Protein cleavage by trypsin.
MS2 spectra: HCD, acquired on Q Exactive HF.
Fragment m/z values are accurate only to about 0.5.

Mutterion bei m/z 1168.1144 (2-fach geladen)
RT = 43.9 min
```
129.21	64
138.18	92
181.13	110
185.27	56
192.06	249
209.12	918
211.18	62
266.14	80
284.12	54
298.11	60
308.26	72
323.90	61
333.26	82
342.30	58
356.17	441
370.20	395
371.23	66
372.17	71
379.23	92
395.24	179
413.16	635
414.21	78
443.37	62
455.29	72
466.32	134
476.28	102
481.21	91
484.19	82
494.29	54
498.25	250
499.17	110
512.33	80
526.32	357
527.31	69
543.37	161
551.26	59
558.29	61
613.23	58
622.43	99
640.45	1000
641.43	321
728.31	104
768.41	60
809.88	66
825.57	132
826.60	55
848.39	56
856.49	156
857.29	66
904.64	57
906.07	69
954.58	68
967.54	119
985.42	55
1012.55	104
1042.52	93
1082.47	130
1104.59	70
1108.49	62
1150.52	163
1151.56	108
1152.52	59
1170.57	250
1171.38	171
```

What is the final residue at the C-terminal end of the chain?
K = lysine.

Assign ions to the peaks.
129.21 y1-H2O, 181.13 a2, 192.06 b2-NH3, 209.12 b2, 333.26 y3, 356.17 b3, 395.24 b4-H2O, 413.16 b4, 414.21 b4 isotope, 498.25 a5, 526.32 b5, 527.31 b5 isotope, 543.37 y5, 622.43 y6-H2O, 640.45 y6, 641.43 y6 isotope, 768.41 y7, 825.57 y8, 826.60 y8 isotope, 954.58 y9

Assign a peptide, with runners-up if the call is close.
AHFGLPSVEAEDKEGKPPISVK
Estimated confidence: confident

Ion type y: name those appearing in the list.
y3, y5, y6, y7, y8 and y9.

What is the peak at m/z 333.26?
Ion: y3. m/z: 333.26. Corresponds to the last 3 residues (SVK), charge 1+.

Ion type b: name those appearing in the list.
b2, b3, b4 and b5.